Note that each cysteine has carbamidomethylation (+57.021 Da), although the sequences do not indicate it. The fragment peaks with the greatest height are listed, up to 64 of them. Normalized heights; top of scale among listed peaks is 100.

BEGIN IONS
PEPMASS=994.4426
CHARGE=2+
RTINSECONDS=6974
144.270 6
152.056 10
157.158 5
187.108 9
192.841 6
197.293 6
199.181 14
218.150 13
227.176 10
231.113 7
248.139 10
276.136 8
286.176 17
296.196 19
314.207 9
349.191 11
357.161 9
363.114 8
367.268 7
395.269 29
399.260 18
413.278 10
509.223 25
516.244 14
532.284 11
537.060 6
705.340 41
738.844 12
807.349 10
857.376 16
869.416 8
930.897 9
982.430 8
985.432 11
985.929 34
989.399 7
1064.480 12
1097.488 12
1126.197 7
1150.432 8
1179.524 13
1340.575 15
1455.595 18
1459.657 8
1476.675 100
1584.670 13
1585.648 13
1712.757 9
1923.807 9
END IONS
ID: QFKEN(deam)GWDNYPVCMAK
Certainty: high
Could also be: none
Mods: deamidation on N5
Theoretical neutral mass: 1986.8604 Da
Precursor mass error: +5.1 ppm
Explained intensity: 39%
Cleavages seen: 10 of 15
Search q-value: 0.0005
Source protein: Formate--tetrahydrofolate ligase (fhs, Q99TD2)
Observed mass: 1986.871 Da
Order taken from the database: Q1-F2, G6-W7, N9-Y10, P11-V12, A15-K16
Fragment assignments: {"y2": 218.150, "a2": 248.139, "b2": 276.136, "y3": 349.191, "int(PVC)": 357.161, "int(CMA)": 363.114, "y4": 509.223, "b4-NH3": 516.244, "y6": 705.340, "y8": 982.430, "precursor-H2O(2+)": 985.432, "precursor-NH3(2+)": 985.929, "b8-NH3": 989.399, "y9": 1097.488, "y11": 1340.575, "y12": 1455.595, "y13": 1584.670, "y14": 1712.757}

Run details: The biological source of the sample is Staphylococcus aureus. Recorded for this sample: material: cytoplasmic proteins; method: label-free nanoLC-MS/MS. Digestion: trypsin.